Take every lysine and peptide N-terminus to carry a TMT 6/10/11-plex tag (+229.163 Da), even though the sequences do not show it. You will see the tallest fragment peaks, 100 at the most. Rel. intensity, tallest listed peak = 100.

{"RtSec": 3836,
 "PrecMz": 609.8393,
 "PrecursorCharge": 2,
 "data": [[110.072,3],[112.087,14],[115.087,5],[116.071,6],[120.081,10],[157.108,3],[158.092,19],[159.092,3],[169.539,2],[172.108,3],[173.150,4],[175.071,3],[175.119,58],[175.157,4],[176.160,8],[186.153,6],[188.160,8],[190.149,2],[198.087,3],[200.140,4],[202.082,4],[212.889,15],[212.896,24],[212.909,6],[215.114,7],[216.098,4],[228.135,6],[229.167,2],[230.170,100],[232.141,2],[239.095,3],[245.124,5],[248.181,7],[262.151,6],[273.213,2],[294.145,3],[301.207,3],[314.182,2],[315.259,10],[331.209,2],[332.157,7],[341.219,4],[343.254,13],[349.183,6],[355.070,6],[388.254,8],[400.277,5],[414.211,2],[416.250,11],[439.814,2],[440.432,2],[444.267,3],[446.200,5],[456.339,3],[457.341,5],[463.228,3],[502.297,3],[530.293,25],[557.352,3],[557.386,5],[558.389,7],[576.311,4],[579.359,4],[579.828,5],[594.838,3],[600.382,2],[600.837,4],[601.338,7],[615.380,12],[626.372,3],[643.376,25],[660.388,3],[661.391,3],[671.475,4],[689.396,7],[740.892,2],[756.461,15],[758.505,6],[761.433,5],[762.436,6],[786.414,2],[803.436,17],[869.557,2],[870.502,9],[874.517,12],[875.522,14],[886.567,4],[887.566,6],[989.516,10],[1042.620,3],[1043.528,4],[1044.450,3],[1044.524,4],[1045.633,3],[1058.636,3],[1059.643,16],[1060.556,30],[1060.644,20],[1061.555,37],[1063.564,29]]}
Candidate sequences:
#1 WNLLNSSR: very high, 99%
Modifications: only the fixed ones | Chemical formula: C51[13C]4H88N15[15N]O15 | Calculated mass: 1217.6720 Da | Precursor error: -6.5 ppm | Cleavages seen: 7 of 7 | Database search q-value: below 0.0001 | Taxon: Equus caballus | Neutral mass: 1217.664 Da
Peak assignments: 175.119 (y_1) | 262.151 (y_2) | 349.183 (y_3) | 463.228 (y_4) | 576.311 (y_5) | 689.396 (y_6) | 803.436 (y_7) | 416.250 (b_1) | 530.293 (b_2) | 643.376 (b_3) | 756.461 (b_4) | 870.502 (b_5) | 157.108 (y_1-H2O) | 158.092 (y_1-NH3) | 245.124 (y_2-NH3) | 332.157 (y_3-NH3) | 446.200 (y_4-NH3) | 786.414 (y_7-NH3) | 388.254 (a_1) | 502.297 (a_2) | 615.380 (a_3) | 600.837 (precursor-H2O++) | 341.219 (internal NLL) | 112.087 (immonium R-NH3) | 159.092 (immonium W) | 230.170 (intact tag)

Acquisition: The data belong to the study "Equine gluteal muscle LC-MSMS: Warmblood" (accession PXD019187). The sample was taken from Equus caballus. Sample details: strain: Warmblood; material: gluteus medius muscle; mixed groups: myofibrillar myopathy and control horses in one TMT10 set; extract: RIPA buffer protein extract, tryptic peptides. Digestion was done with trypsin. For these measurements the instrument was Q Exactive HF.